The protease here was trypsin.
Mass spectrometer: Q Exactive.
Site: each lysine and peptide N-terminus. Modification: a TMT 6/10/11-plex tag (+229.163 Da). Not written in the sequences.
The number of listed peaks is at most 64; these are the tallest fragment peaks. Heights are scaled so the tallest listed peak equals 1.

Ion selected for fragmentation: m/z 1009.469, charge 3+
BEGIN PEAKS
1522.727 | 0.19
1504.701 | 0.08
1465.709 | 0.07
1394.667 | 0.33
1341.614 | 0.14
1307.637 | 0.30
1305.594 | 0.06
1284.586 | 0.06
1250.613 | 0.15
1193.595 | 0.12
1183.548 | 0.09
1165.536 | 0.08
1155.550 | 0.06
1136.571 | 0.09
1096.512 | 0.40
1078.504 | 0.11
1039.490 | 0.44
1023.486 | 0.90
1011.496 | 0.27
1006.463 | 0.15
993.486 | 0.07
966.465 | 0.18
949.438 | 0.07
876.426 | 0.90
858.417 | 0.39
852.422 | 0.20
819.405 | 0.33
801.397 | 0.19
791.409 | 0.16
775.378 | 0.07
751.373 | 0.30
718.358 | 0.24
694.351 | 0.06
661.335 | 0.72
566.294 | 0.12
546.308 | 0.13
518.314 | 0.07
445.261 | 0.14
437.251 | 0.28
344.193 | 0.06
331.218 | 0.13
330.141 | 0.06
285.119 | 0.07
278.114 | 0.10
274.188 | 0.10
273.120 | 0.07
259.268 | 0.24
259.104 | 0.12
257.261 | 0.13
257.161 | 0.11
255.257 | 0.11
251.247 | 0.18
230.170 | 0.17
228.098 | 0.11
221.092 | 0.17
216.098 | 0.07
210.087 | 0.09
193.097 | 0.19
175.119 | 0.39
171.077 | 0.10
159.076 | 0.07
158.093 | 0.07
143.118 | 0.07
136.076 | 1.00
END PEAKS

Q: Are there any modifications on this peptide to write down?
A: No, there is none to report.

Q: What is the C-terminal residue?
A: Arginine, symbol R.

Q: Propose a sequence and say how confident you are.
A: TNTDGTGYGSTGYGASGGGIGNTGQEYVR (confidence 0.99)

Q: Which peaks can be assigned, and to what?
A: Y immonium = 136.08, y1-17 = 158.09, int(GT) = 159.08, y1 = 175.12, int(GY-28) = 193.10, int(NT) = 216.10, int(GY) = 221.09, whole tag = 230.17, y2-17 = 257.16, int(SGGG) = 259.10, int(GNT) = 273.12, y2 = 274.19, int(GYG) = 278.11, int(GNTG) = 330.14, b1 = 331.22, y3 = 437.25, b2 = 445.26, a3 = 518.31, b3 = 546.31, y4 = 566.29, b4 = 661.34, y5 = 694.35, b5 = 718.36, y6 = 751.37, a6 = 791.41, b6-18 = 801.40, b6 = 819.41, y7 = 852.42, b7-18 = 858.42, b7 = 876.43, y8-17 = 949.44, y8 = 966.47, y9-17 = 1006.46, a8 = 1011.50, y9 = 1023.49, b8 = 1039.49, b9-18 = 1078.50, b9 = 1096.51, y10 = 1136.57, a10 = 1155.55, b10-18 = 1165.54, b10 = 1183.55, y11 = 1193.60, y12 = 1250.61, b11 = 1284.59, y13 = 1307.64, b12 = 1341.61, y14 = 1394.67, y15 = 1465.71, y16 = 1522.73

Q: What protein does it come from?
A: Dehydrin 2 (Dhn2, O04117, Pisum sativum), residues 140 to 168.

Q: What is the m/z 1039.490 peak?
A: mz=1039.490; ion=b8; description=the first 8 residues (TNTDGTGY), charge 1+